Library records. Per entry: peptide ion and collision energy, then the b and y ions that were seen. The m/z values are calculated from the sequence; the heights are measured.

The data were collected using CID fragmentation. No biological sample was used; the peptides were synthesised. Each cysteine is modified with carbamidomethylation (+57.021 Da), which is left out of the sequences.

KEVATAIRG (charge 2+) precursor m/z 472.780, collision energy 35
  ion 232.1404: 2 (y2)
  ion 258.1448: 11 (b2)
  ion 345.2245: 6 (y3)
  ion 357.2133: 17 (b3)
  ion 408.7323: 2 (y8++)
  ion 416.2616: 17 (y4)
  ion 428.2504: 23 (b4)
  ion 435.2638: 11 (b8++)
  ion 517.3093: 28 (y5)
  ion 529.2980: 3 (b5)
  ion 588.3464: 49 (y6)
  ion 600.3351: 4 (b6)
  ion 687.4148: 86 (y7)
  ion 713.4192: 2 (b7)
  ion 816.4574: 100 (y8)

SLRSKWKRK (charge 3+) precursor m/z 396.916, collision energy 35
  ion 201.1234: 17 (b2)
  ion 216.1581: 17 (y3++)
  ion 286.6794: 25 (b5++)
  ion 303.2139: 42 (y2)
  ion 309.1977: 100 (y4++)
  ion 357.2245: 33 (b3)
  ion 373.2452: 17 (y5++)
  ion 379.7190: 92 (b6++)
  ion 416.7612: 17 (y6++)
  ion 431.3089: 75 (y3)
  ion 443.7665: 25 (b7++)
  ion 444.2565: 25 (b4)
  ion 494.8118: 33 (y7++)
  ion 521.8171: 67 (b8++)
  ion 572.3515: 75 (b5)
  ion 617.3882: 42 (y4)
  ion 886.5258: 8 (b7)

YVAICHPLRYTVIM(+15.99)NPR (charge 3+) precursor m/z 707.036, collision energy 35
  ion 263.1390: 6 (b2)
  ion 334.1761: 5 (b3)
  ion 447.2602: 3 (b4)
  ion 505.2604: 2 (y8++)
  ion 533.2501: 3 (y4)
  ion 555.7975: 2 (b9++)
  ion 583.3110: 4 (y9++)
  ion 607.2908: 2 (b5)
  ion 637.3292: 4 (b10++)
  ion 639.8530: 2 (y10++)
  ion 646.3341: 9 (y5)
  ion 688.3794: 44 (y11++)
  ion 737.3872: 6 (b12++)
  ion 744.3497: 6 (b6)
  ion 745.4025: 6 (y6)
  ion 756.9088: 17 (y12++)
  ion 793.9292: 5 (b13++)
  ion 836.9241: 37 (y13++)
  ion 841.4025: 2 (b7)
  ion 846.4502: 2 (y7)
  ion 867.4469: 3 (b14++)
  ion 893.4662: 21 (y14++)
  ion 924.4684: 3 (b15++)
  ion 928.9847: 100 (y15++)
  ion 954.4866: 1 (b8)
  ion 972.9948: 2 (b16++)
  ion 978.5189: 3 (y16++)
  ion 1009.5135: 2 (y8)

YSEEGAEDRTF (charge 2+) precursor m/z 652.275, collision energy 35
  ion 251.1026: 13 (b2)
  ion 267.1339: 10 (y2)
  ion 334.1559: 2 (y5++)
  ion 369.6745: 8 (y6++)
  ion 380.1452: 13 (b3)
  ion 398.1852: 3 (y7++)
  ion 423.2350: 18 (y3)
  ion 462.7065: 2 (y8++)
  ion 509.1878: 37 (b4)
  ion 519.2122: 17 (b9++)
  ion 527.2278: 14 (y9++)
  ion 538.2620: 50 (y4)
  ion 566.2093: 5 (b5)
  ion 569.7360: 50 (b10++)
  ion 570.7438: 9 (y10++)
  ion 637.2464: 15 (b6)
  ion 667.3046: 60 (y5)
  ion 738.3417: 28 (y6)
  ion 766.2890: 10 (b7)
  ion 795.3632: 100 (y7)
  ion 881.3159: 9 (b8)
  ion 924.4058: 53 (y8)
  ion 1037.4170: 20 (b9)
  ion 1053.4484: 30 (y9)
  ion 1138.4647: 8 (b10)
  ion 1140.4803: 9 (y10)

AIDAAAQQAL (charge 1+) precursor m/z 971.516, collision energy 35
  ion 371.1925: 1 (b4)
  ion 442.2296: 4 (b5)
  ion 459.2562: 3 (y4)
  ion 513.2667: 9 (b6)
  ion 530.2933: 7 (y5)
  ion 601.3304: 3 (y6)
  ion 641.3253: 20 (b7)
  ion 672.3675: 2 (y7)
  ion 769.3839: 47 (b8)
  ion 787.3945: 5 (y8)
  ion 840.4210: 100 (b9)

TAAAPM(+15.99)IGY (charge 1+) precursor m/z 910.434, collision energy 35
  ion 499.2221: 1 (y4)
  ion 559.2545: 3 (b6)
  ion 596.2748: 100 (y5)
  ion 667.3120: 16 (y6)
  ion 672.3385: 23 (b7)
  ion 729.3600: 15 (b8)
  ion 738.3491: 9 (y7)